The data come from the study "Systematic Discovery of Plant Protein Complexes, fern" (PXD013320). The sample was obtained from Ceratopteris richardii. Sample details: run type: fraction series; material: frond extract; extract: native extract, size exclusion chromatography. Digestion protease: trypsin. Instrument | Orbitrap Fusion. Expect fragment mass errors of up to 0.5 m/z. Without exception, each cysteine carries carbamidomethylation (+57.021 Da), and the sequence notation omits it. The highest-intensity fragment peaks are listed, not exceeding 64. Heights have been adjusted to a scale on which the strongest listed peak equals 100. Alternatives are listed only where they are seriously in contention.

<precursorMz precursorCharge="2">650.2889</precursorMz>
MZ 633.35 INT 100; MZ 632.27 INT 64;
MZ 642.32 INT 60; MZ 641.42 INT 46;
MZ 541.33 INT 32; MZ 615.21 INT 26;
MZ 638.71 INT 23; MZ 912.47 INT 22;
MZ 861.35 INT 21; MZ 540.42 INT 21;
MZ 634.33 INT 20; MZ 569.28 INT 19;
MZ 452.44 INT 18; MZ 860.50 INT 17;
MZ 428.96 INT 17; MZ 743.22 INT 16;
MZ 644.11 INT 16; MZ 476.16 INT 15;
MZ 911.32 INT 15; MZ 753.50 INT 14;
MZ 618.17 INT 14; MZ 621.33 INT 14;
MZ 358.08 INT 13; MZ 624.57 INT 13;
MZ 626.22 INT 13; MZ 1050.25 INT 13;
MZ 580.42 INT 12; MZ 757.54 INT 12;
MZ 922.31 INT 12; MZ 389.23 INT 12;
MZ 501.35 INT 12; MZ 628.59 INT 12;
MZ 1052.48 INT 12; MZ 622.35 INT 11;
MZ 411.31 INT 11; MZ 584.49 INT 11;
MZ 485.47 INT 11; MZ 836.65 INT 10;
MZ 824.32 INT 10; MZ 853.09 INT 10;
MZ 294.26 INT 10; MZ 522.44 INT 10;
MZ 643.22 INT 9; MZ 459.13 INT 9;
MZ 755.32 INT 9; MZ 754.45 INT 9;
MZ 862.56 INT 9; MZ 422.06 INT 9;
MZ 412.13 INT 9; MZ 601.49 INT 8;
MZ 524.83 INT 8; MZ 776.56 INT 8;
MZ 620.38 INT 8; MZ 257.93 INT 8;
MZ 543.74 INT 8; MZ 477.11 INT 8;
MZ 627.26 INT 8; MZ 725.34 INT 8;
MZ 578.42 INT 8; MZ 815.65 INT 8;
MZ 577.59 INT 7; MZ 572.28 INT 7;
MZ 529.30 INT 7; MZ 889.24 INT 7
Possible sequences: {"SDDASANVEYTK": 0.99}
PTMs: none | Molecular formula: C53H82N14O24 | Precursor error: +0.5 ppm | Bond coverage: 6 of 11 | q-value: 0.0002 | Protein match: L-aspartate oxidase (KP509_29G019000, A0A8T2R582) | Position in protein: 22-33 | Precursor neutral mass: 1298.563 Da | Order taken from the database: S1-A4, N7-V8, T11-K12
Ion assignments: 389.23 b4, 411.31 y3, 476.16 b5, 529.30 b6-H2O, 540.42 y4, 621.33 y5-H2O, 641.42 p-H2O^2, 753.50 y6, 824.32 y7, 889.24 b9, 911.32 y8, 1052.48 b10